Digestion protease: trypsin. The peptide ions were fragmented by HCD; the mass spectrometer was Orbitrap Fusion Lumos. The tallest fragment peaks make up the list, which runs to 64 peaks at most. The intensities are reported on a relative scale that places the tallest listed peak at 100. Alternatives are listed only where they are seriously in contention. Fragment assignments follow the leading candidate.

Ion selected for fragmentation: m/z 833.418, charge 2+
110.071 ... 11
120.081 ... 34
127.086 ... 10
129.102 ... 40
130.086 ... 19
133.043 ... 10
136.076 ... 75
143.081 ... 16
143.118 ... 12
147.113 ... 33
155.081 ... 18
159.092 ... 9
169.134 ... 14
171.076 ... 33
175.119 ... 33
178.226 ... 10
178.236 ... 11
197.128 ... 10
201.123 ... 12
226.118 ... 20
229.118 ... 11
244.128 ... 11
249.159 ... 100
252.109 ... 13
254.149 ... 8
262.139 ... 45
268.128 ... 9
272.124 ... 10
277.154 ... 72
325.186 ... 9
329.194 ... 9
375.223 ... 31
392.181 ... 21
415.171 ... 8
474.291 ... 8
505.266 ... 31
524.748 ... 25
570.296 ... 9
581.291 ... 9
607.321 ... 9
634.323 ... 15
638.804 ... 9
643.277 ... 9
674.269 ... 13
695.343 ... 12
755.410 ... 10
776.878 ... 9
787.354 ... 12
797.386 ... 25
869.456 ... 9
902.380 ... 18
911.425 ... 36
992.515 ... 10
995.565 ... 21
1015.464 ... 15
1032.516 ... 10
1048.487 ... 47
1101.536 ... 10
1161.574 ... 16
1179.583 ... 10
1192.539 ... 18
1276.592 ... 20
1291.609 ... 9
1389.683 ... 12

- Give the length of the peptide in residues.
  The peptide has 13 residues.

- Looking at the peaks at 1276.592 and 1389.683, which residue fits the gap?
  Here the gap is 113.091, a match for leucine or isoleucine (L/I) with its residue mass of 113.084.

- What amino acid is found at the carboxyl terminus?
  K, that is, lysine.

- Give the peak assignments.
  {"147.113": "y1", "262.139": "y2", "375.223": "y3", "474.291": "y4", "634.323": "y5", "797.386": "y6", "911.425": "y7", "1048.487": "y8", "524.748": "y8^2", "1161.574": "y9", "581.291": "y9^2", "1276.592": "y10", "638.804": "y10^2", "1389.683": "y11", "695.343": "y11^2", "776.878": "y12^2", "277.154": "b2", "505.266": "b4", "755.410": "b6", "869.456": "b7", "1032.516": "b8", "1192.539": "b9", "1291.609": "b10", "129.102": "y1-H2O", "130.086": "y1-NH3", "244.128": "y2-H2O", "249.159": "a2", "201.123": "internal-LD-CO", "229.118": "internal-LD", "252.109": "internal-HN", "392.181": "internal-YLD", "415.171": "internal-HNY", "110.071": "Imm-H", "133.043": "Imm-C(cam)", "136.076": "Imm-Y"}

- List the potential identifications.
  LYLDIHNYC[Carbamidomethyl]VLDK [99%]

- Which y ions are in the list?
  y1, y2, y3, y4, y5, y6, y7, y8, y9, y10, y11 and y12.

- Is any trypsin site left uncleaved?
  Count: 0.

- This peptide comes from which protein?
  Cytokine-like protein 1 (CYTL1, Q9NRR1), residues 61 to 73.